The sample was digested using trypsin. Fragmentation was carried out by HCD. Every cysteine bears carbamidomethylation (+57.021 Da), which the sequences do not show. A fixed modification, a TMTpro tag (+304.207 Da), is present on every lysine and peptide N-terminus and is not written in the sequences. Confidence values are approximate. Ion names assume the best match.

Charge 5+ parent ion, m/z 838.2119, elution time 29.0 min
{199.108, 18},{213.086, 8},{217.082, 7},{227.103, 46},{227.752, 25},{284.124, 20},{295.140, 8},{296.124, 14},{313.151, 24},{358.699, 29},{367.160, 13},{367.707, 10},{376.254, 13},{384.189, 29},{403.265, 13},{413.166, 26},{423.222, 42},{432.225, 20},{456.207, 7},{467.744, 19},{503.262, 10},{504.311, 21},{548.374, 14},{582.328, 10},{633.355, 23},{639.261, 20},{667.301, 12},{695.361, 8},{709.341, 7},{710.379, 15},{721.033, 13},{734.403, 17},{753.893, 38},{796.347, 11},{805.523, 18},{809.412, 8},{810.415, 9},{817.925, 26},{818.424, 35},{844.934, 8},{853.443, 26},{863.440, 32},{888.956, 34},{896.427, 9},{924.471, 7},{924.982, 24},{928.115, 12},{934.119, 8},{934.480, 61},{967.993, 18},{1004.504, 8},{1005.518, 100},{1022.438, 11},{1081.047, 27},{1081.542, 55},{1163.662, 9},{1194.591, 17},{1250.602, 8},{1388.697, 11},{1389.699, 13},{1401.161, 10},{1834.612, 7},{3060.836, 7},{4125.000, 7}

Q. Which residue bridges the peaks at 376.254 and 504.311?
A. The residue matching the gap of 128.057 is glutamine (Q), residue mass 128.059.

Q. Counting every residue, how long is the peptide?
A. Length: 34 residues.

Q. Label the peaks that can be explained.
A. 548.37 y2 +PK, 805.52 y4 +TR, 403.27 y4++, 710.38 y9++, 753.89 y10++ +S, 817.93 y11++ +Q, 853.44 y12++ +A, 888.96 y13++ +A, 967.99 y15++ +SA, 1081.05 y17++ +PE, 721.03 y17+++, 376.25 b1 +A, 504.31 b2 +Q, 633.36 b3 +E, 734.40 b4 +T, 863.44 b5 +E, 934.48 b6 +A, 1005.52 b7 +A, 1388.70 b11, 809.41 y11-NH3++, 844.93 y12-NH3++, 199.11 internal EP-CO, 217.08 internal ES, 227.10 internal EP, 284.12 internal PAD, 295.14 internal PSQ-H2O, 313.15 internal PSQ, 384.19 internal APSQ, 413.17 internal PADE, 456.21 internal PESAA, 639.26 internal PADEPE, 818.42 y11++ M+1, 1081.54 y17++ M+1, 1389.70 b11 M+1

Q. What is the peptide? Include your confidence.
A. AQETEAAPSQAPADEPEPESAAAQSQENQDTRPK (prob. 0.99)

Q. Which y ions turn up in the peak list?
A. y2, y4, y9, y10, y11, y12, y13, y15 and y17.

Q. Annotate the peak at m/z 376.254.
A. Identity of m/z 376.254: b1 - the first residue (A), charge 1+.